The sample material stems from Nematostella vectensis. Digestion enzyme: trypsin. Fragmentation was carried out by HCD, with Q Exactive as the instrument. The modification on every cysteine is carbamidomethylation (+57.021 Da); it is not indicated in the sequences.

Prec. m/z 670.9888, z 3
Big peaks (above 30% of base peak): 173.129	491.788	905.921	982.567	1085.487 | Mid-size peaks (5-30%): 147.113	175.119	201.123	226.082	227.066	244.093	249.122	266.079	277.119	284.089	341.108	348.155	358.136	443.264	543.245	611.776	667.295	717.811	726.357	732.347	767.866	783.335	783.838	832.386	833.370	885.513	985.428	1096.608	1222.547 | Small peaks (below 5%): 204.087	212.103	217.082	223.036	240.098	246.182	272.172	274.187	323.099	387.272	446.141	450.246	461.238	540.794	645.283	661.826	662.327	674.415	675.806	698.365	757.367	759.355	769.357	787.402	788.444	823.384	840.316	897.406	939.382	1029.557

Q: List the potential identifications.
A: TVFEALQHPACHENMVK (confident)

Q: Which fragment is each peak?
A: y1 at 147.113, a2 at 173.129, b2 at 201.123, int(EN-H2O) at 226.082, int(EN) at 244.093, y2 at 246.182, int(FE-CO) at 249.122, int(FE) at 277.119, int(FEA) at 348.155, int(ALQH) at 450.246, int(FEAL) at 461.238, y9++ at 543.245, y10++ at 611.776, y11-NH3++ at 667.295, y11++ at 675.806, y12++ at 732.347, y6 at 757.367, y13-NH3++ at 759.355, y13++ at 767.866, y14-H2O++ at 823.384, y14++ at 832.386, y15-NH3++ at 897.406, y15++ at 905.921, y9 at 1085.487, y10 at 1222.547

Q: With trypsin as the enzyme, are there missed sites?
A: No missed sites.

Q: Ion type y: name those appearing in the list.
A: y1, y2, y6, y9, y10, y11, y12, y13, y14 and y15.